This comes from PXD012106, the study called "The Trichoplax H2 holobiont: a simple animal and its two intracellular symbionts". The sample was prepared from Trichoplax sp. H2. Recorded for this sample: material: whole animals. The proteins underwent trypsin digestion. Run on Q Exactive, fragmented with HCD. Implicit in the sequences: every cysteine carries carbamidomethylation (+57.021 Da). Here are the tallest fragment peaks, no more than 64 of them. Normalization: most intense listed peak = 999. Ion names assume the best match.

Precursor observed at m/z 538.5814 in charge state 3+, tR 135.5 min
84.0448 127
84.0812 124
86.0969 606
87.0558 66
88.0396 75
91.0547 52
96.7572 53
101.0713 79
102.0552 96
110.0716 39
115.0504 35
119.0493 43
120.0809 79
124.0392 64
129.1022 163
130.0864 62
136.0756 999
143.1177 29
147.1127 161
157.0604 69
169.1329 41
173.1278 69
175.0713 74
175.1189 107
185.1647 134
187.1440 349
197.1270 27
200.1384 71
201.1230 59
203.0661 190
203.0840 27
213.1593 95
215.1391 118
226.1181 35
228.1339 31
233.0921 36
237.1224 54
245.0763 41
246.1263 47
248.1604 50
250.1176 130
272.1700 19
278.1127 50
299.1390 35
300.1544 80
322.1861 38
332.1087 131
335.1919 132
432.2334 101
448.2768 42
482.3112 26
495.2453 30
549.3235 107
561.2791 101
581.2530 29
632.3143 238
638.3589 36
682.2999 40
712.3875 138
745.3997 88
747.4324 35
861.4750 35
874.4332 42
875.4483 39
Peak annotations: 84.0812 imm. K-NH3, 86.0969 imm. L/I, 87.0558 a1, 88.0396 imm. D, 129.1022 y1-H2O, 130.0864 y1-NH3, 136.0756 imm. Y, 147.1127 y1, 173.1278 IS-CO internal, 187.1440 TI-CO internal, 197.1270 TI-H2O internal, 201.1230 IS internal, 215.1391 TI internal, 248.1604 y2, 250.1176 a2, 278.1127 b2, 335.1919 y3, 448.2768 y4, 549.3235 y5, 712.3875 y6, 875.4483 y7
Best hit: NYDGSTTYYTISTK (prob. 0.99)
Molecular formula: C71H104N16O27
Monoisotopic mass: 1612.7257 Da
Precursor mass error: -2.0 ppm
Cleavages seen: 8 of 13
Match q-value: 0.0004
Observed mass: 1612.722 Da
Order taken from the database: N1-Y2, D3-T7
Probable second peptide in the scan: SDELAEAWR (2+, m/z 538.75): 175.1189 y1, 203.0661 b2, 332.1087 b3, 432.2334 y3, 561.2791 y4, 632.3143 y5, 745.3997 y6